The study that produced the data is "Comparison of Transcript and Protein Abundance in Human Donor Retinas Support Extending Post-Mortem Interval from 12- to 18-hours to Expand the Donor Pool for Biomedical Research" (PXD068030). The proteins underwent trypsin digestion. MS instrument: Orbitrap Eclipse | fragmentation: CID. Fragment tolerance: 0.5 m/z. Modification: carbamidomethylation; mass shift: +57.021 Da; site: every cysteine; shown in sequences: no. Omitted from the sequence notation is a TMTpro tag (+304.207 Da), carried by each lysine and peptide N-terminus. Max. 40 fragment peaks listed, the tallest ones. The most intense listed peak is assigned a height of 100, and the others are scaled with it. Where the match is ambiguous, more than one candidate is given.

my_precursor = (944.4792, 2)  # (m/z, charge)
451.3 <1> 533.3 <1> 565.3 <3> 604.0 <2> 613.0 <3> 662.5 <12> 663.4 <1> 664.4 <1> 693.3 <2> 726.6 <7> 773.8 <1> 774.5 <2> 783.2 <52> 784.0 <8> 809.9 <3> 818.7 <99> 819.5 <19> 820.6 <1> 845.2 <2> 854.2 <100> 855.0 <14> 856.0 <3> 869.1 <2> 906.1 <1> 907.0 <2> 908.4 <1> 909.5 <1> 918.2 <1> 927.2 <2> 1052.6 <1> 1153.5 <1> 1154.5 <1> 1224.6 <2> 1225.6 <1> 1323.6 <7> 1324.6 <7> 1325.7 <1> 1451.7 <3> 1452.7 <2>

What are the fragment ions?
m/z 565.3: y5
m/z 533.3: b2 +LD
m/z 693.3: b3 +C
m/z 1224.6: b8
m/z 1323.6: b9 +V
m/z 1451.7: b10 +Q
m/z 1225.6: b8 13C

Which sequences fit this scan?
LDCPFDTAVQLAAY
Probability: 99%
Other contenders: nothing close

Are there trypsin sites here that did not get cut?
It has none.

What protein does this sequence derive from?
Band 4.1-like protein 5 (EPB41L5, Q9HCM4), residues 152 to 165.

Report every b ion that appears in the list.
b2, b3, b8, b9 and b10.